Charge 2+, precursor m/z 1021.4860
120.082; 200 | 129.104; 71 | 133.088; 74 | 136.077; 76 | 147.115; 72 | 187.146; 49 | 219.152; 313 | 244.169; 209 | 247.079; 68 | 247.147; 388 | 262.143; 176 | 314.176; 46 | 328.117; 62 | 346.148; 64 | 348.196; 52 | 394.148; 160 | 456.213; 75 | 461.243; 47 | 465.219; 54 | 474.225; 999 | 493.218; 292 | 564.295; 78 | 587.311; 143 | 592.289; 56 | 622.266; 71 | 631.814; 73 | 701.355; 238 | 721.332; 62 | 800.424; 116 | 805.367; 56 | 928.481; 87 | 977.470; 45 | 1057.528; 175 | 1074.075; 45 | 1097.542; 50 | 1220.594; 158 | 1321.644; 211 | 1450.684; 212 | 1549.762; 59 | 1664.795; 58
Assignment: VFMDVETYEQVNLPDDK
Probability: 99%
Modifications: none
Molecular formula: C90H136N20O32S
Error: +11.0 ppm
Share of listed intensity explained: 85%
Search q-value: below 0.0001
Precursor neutral mass: 2040.957 Da
Peak identities:
mz,ion
147.115,y1 +K
262.143,y2 +D
474.225,y4 +PD
587.311,y5 +L
701.355,y6 +N
800.424,y7 +V
928.481,y8 +Q
1057.528,y9 +E
1220.594,y10 +Y
1321.644,y11 +T
1450.684,y12 +E
1549.762,y13 +V
1664.795,y14 +D
247.147,b2 +VF
493.218,b4 +MD
592.289,b5 +V
721.332,b6 +E
129.104,y1-H2O
456.213,y4-H2O
219.152,a2
465.219,a4
564.295,a5
247.079,internal MD
328.117,internal PDD
346.148,internal MDV
394.148,internal FMD
120.082,immonium F
136.077,immonium Y

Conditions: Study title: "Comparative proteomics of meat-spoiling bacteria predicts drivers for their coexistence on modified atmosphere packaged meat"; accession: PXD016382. Sample details: material: bacterial cells; medium: meat simulation medium; time: exponential growth phase. Proteins were subjected to digestion with trypsin. MS/MS on Q Exactive HF-X, fragmentation by HCD.